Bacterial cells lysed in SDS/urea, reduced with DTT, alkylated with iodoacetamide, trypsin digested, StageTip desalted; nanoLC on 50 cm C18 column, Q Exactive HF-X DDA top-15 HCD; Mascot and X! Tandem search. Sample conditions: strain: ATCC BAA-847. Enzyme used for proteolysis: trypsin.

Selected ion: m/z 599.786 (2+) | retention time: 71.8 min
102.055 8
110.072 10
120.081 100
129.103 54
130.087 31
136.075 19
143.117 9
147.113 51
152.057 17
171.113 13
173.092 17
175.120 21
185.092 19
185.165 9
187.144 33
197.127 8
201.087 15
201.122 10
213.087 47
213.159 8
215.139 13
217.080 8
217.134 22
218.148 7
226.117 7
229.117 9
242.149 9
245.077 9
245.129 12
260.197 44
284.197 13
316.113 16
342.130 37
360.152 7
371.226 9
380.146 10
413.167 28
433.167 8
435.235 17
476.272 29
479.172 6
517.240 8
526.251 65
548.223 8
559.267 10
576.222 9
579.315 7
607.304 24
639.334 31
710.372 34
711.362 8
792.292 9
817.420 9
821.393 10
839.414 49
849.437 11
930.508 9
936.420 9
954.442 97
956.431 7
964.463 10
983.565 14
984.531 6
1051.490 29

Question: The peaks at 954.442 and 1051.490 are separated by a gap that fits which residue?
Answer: A gap of 97.048 fits proline (P), residue mass 97.053.

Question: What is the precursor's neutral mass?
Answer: First m/z − 1.00728, then × 2: 1197.557 Da.

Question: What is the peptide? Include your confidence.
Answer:
1) FPDEAYSELK (confidence 99%)

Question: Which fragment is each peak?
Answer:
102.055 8 imm E
110.072 10 unknown
120.081 100 imm F
129.103 54 y1-H2O
130.087 31 y1-NH3
136.075 19 imm Y
143.117 9 unknown
147.113 51 y1
152.057 17 unknown
171.113 13 unknown
173.092 17 int. EA-CO
175.120 21 unknown
185.092 19 int. PD-CO
185.165 9 unknown
187.144 33 unknown
197.127 8 unknown
201.087 15 int. EA
201.122 10 unknown
213.087 47 int. PD
213.159 8 unknown
215.139 13 unknown
217.080 8 int. SE
217.134 22 a2
218.148 7 unknown
226.117 7 unknown
229.117 9 unknown
242.149 9 unknown
245.077 9 int. DE
245.129 12 b2
260.197 44 y2
284.197 13 unknown
316.113 16 int. DEA
342.130 37 int. PDE
360.152 7 b3
371.226 9 y3-H2O
380.146 10 int. YSE
413.167 28 int. PDEA
433.167 8 unknown
435.235 17 unknown
476.272 29 y4
479.172 6 unknown
517.240 8 y9-H2O^2
526.251 65 y9^2
548.223 8 unknown
559.267 10 unknown
576.222 9 unknown
579.315 7 unknown
607.304 24 unknown
639.334 31 y5
710.372 34 y6
711.362 8 unknown
792.292 9 unknown
817.420 9 unknown
821.393 10 unknown
839.414 49 y7
849.437 11 unknown
930.508 9 unknown
936.420 9 unknown
954.442 97 y8
956.431 7 unknown
964.463 10 unknown
983.565 14 unknown
984.531 6 unknown
1051.490 29 y9

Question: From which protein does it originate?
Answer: Acyl-CoA dehydrogenase (HCBAA847_0506, A0AAI8QGJ6), residues 32 to 41.

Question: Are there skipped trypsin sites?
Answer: It has none.

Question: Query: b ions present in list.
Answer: b2 and b3.

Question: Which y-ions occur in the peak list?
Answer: y1, y2, y4, y5, y6, y7, y8 and y9.